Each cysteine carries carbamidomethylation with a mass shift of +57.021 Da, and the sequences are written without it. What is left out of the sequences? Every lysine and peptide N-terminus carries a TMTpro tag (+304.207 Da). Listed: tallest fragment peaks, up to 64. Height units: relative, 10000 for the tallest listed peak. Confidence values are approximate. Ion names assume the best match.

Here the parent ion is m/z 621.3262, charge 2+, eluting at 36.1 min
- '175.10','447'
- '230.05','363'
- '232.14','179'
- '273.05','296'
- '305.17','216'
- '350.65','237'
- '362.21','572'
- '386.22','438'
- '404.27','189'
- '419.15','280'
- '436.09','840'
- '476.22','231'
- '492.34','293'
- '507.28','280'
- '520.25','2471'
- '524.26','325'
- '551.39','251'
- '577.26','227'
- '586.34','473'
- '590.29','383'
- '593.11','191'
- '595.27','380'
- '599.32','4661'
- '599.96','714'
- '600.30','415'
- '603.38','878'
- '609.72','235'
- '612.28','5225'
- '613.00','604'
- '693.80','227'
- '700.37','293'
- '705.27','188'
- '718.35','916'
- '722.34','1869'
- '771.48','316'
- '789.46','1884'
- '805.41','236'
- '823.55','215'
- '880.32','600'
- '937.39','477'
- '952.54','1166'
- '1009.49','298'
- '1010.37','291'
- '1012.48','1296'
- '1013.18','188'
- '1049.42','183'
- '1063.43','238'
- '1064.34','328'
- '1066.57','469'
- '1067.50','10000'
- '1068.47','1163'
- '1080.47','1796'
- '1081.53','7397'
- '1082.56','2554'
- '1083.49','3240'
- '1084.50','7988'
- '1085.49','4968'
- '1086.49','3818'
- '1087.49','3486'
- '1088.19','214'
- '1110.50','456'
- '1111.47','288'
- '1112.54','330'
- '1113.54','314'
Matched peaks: 175.10 [y1] | 524.26 [y4] | 722.34 [y6] | 880.32 [y8] | 362.21 [b1] | 419.15 [b2] | 520.25 [b3] | 718.35 [b5] | 789.46 [b6] | 952.54 [b7] | 1067.50 [b8] | 273.05 [y2-17] | 436.09 [y3-17] | 507.28 [y4-17] | 705.27 [y6-17] | 805.41 [y7-18] | 599.32 [b4-18] | 700.37 [b5-18] | 771.48 [b6-18] | 1049.42 [b8-18] | 492.34 [a3] | 612.28 [prec-18^2+] | 1068.47 [b8 isotope]
Leading candidate: GGTPTAYDR, probability 0.99
Matched intensity: 42% | Bond coverage: 7 of 8 | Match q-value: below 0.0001 | Protein: ATP-dependent 6-phosphofructokinase (pfkA, A0A291QFJ3) | Protein's organism: Streptomyces formicae | Observed mass: 1240.638 Da | Order not fixed by the main ion series: P4-T5

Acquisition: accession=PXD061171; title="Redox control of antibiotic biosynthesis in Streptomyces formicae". This one is from Streptomyces formicae. The digestion used trypsin. MS/MS on Orbitrap Eclipse, fragmentation by CID. Fragment tolerance: 0.5 m/z.